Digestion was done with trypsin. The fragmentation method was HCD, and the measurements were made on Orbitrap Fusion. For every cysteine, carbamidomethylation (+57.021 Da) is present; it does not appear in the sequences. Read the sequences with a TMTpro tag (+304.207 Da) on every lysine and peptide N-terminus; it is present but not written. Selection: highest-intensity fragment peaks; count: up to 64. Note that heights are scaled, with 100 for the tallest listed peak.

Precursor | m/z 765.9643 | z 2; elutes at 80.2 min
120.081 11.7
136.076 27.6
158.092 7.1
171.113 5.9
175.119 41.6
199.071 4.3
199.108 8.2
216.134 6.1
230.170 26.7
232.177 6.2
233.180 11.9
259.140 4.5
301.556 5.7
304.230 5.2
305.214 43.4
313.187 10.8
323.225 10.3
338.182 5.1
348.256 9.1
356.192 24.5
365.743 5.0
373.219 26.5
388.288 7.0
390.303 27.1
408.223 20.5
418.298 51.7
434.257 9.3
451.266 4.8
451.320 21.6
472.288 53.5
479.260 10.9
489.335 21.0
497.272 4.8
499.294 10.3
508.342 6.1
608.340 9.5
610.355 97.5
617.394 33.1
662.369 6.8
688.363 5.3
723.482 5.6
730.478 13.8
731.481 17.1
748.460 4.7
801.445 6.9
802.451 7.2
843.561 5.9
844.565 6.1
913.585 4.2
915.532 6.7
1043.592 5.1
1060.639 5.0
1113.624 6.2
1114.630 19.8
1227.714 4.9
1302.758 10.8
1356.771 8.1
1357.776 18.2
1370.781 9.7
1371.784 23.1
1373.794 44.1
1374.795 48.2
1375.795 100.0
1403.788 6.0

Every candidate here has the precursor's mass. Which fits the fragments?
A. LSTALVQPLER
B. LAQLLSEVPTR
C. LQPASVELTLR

B
Matching the b and y ions to the spectrum gives 3 for A, 11 for B and 3 for C.

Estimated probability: 0.99
Ion assignments: 175.119 y1; 373.219 y3; 472.288 y4; 688.363 y6; 801.445 y7; 1113.624 y10; 418.298 b1; 489.335 b2; 617.394 b3; 730.478 b4; 843.561 b5; 158.092 y1-17; 259.140 y2-17; 356.192 y3-17; 390.303 a1; 313.187 int AQL; 305.214 intact tag; 802.451 y7 iso1; 844.565 b5 iso1